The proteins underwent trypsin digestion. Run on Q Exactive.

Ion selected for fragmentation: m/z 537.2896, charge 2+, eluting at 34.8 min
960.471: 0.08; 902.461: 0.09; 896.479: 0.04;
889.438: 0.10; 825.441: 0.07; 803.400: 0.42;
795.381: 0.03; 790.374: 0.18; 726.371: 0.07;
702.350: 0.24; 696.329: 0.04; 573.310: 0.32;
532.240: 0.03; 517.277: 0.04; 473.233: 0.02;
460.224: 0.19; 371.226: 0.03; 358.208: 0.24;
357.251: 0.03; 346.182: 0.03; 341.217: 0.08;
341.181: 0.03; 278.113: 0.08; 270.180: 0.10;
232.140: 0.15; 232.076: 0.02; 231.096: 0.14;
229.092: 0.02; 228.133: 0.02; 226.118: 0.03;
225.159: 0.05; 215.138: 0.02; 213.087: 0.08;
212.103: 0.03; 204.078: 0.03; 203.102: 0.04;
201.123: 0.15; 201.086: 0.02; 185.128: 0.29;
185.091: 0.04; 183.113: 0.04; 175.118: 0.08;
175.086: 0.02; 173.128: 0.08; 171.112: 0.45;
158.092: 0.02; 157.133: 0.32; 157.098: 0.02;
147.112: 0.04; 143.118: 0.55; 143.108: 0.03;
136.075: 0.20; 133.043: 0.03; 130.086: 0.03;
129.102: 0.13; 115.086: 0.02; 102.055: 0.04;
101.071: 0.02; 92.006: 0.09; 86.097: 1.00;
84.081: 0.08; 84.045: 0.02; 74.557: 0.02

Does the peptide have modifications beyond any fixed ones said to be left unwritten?
Yes, it is modified: oxidation on M6.

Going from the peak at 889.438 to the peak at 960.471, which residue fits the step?
The residue mass of alanine (A) is 71.037, which matches the gap of 71.033.

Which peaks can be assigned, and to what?
y1 +K 147.112 | y3 +PN 358.208 | y4 +D 473.233 | y7 +GLM[Oxidation] 790.374 | y8 +V 889.438 | y9 +A 960.471 | b2 +IA 185.128 | b4 +VG 341.217 | y1-H2O 129.102 | y1-NH3 130.086 | y3-NH3 341.181 | y7-CH4SO 726.371 | y8-CH4SO 825.441 | y9-CH4SO 896.479 | a2 157.133 | internal AVG 228.133 | immonium K-NH3 84.081 | immonium L/I 86.097

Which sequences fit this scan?
- IAVGLM[Oxidation]DPNK (highly likely, 90%)
Probable second peptide in the scan: GLVTEINNGR [z=2] - b2 171.112 | y1 175.118 | y2 232.140 | b3 270.180 | y3 346.182 | b4 371.226 | y4 460.224 | y5 573.310 | y6 702.350 | y7 803.400 | y8 902.461